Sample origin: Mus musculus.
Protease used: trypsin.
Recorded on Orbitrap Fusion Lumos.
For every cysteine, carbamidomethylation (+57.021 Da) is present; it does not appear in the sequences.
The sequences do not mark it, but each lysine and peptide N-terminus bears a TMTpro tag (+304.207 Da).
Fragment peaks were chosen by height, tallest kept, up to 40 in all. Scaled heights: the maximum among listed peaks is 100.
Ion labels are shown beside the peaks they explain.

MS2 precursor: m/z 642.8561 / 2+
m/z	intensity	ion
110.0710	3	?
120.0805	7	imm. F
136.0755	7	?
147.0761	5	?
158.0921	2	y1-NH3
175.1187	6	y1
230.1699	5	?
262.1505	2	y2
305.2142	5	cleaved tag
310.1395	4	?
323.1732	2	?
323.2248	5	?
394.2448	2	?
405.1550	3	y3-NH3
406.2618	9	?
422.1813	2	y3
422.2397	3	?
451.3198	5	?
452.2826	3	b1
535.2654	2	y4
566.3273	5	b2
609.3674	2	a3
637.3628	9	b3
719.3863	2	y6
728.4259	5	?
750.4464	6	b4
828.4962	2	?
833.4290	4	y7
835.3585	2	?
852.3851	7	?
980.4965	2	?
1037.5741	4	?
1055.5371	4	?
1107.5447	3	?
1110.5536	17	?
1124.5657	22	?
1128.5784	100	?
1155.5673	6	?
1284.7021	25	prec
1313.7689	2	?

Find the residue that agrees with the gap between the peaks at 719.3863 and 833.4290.
The step is 114.0427; asparagine (N) has residue mass 114.0429 and matches it.

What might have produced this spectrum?
1) FNAILCSR, 0.99

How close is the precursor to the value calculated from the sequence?
The deviation from the calculated m/z of 642.8563 is -0.3 ppm.